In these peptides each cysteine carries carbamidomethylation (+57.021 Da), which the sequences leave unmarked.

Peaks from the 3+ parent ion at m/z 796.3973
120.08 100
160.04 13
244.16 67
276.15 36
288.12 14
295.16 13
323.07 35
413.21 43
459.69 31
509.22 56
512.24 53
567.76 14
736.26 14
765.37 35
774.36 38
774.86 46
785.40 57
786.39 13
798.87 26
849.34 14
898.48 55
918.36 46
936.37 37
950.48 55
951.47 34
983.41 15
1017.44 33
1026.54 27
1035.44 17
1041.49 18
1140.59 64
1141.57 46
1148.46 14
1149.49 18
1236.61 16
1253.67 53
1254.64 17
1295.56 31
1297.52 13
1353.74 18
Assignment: PCAEDYLSVVLNQLCVLHEK (prob. 99%)
Chemical formula: C104H167N27O33S2; Explained intensity: 37%; Neutral mass: 2386.170 Da; Peptide ends: one end was not made by the enzyme; Residues the ladder does not order: P1-Y6, C15-L17, E19-K20
Assignments: 276.15 -> y2 +EK, 413.21 -> y3 +H, 785.40 -> y6 +CVL, 898.48 -> y7 +L, 1026.54 -> y8 +Q, 1140.59 -> y9 +N, 1253.67 -> y10 +L, 736.26 -> b6, 849.34 -> b7 +L, 936.37 -> b8 +S, 1035.44 -> b9 +V, 918.36 -> b8-H2O, 1017.44 -> b9-H2O

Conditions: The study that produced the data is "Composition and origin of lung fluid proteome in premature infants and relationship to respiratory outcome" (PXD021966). Sample organism: Homo sapiens. Proteins were subjected to digestion with trypsin. The spectra come from Q Exactive, and fragmentation was by HCD.